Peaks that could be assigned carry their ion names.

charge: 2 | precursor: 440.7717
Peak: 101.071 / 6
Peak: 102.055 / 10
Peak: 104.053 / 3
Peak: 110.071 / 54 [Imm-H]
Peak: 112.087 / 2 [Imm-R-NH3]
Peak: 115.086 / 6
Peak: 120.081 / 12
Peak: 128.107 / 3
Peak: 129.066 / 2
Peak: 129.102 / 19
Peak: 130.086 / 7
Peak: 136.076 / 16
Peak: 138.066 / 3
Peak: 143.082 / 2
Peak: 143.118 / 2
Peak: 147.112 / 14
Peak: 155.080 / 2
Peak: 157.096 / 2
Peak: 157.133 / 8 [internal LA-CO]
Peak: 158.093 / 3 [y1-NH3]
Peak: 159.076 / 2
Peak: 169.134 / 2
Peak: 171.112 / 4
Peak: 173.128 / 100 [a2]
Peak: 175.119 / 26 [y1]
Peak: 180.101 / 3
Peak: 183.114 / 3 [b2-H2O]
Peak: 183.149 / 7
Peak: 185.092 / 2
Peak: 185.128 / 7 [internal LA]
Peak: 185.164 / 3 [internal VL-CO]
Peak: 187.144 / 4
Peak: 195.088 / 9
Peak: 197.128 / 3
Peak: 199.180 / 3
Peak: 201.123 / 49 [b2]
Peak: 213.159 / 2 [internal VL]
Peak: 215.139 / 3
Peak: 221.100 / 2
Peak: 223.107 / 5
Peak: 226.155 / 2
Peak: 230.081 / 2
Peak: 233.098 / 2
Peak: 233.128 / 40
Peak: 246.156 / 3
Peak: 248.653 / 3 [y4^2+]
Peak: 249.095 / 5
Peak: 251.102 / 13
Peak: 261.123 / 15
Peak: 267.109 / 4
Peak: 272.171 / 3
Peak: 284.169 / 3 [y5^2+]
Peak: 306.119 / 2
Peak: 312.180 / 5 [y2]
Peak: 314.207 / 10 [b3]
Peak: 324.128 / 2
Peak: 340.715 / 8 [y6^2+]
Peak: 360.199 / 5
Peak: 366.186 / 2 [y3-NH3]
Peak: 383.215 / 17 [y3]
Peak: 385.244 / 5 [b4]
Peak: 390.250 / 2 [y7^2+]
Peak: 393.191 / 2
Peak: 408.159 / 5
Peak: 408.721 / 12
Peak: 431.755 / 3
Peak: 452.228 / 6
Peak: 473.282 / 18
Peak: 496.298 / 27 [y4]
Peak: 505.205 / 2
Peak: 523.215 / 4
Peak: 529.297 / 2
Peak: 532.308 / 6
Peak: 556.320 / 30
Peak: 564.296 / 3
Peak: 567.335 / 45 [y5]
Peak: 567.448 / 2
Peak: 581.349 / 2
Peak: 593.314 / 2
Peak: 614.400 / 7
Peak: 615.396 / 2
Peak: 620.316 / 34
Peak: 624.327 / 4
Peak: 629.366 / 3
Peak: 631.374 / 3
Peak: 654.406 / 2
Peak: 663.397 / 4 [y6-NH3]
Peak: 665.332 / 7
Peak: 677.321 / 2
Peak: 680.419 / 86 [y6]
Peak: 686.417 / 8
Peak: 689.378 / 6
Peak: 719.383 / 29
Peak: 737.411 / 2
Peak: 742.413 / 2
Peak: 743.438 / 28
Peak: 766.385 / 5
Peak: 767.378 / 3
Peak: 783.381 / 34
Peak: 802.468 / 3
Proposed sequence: TVLAIAHR
How sure: favoured, 65%
Could also be: TVIAIAHR, outside chance, 30%
These differ only by I and L, which have the same mass.

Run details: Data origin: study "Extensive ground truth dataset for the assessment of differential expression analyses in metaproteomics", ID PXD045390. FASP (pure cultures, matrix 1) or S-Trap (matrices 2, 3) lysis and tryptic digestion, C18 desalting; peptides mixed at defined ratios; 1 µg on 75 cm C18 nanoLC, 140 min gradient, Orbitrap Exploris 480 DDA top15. Cleavage enzyme: trypsin. Instrument and fragmentation method: Orbitrap Exploris 480, HCD.